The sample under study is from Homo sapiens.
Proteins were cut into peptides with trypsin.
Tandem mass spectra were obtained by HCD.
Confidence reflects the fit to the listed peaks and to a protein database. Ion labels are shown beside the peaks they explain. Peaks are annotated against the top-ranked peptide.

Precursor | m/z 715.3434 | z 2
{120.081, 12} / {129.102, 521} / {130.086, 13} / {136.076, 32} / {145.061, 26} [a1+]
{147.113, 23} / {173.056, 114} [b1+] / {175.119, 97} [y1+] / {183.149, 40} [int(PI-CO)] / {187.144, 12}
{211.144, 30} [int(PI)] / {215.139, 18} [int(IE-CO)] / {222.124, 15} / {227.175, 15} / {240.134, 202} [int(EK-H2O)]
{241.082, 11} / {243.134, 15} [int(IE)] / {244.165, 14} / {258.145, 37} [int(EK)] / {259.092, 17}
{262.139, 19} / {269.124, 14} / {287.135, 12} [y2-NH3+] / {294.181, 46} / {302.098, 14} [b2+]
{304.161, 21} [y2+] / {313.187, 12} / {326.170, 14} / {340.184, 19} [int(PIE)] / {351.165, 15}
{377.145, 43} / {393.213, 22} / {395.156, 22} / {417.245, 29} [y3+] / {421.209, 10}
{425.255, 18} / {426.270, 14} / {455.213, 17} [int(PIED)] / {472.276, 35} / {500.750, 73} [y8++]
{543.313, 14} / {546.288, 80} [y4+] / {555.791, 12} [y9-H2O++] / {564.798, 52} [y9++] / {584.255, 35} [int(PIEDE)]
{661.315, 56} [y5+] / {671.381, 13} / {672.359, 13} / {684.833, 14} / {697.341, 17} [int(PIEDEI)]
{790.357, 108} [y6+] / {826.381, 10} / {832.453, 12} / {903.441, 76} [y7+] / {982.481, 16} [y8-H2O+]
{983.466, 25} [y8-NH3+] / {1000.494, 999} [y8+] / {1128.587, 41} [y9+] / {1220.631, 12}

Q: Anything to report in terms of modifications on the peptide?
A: Yes, the peptide carries carbamylation on the N-terminus.

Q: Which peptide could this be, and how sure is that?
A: (carb)-EEKPIEDEIER
Match confidence: 0.99
Also possible: none found

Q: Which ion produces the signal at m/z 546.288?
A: For m/z 546.288, the assignment is y4+: the last 4 residues (EIER), charge 1+.

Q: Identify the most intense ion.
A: m/z 1000.494 is assigned as y8+, that is, the last 8 residues (PIEDEIER), charge 1+.